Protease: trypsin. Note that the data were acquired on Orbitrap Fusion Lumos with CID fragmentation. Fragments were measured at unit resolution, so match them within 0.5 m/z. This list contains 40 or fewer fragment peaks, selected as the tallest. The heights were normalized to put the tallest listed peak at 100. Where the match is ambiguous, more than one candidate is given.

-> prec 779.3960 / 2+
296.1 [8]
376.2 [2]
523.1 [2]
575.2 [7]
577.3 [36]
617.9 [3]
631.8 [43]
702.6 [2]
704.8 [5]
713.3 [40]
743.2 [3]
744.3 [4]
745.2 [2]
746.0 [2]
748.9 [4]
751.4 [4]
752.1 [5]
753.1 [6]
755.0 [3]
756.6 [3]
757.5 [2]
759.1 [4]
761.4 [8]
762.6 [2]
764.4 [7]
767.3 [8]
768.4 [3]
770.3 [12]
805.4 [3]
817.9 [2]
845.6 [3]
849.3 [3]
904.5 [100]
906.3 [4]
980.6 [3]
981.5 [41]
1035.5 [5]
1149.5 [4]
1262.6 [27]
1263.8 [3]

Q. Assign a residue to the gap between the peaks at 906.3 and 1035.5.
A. The gap amounts to 129.2; the matching residue is glutamate (E) at residue mass 129.0.

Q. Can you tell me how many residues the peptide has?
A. Residue count: 11.

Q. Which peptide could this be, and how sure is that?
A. [+229.1629]-TFVPMTENIYN [99%]

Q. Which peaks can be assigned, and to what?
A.
- y2, 296.1
- y4, 523.1
- b3, 577.3
- prec-18(2+), 770.3
- b5, 805.4
- b6, 906.3
- y8, 981.5
- b7, 1035.5
- b8, 1149.5
- b9, 1262.6
- b9 13C, 1263.8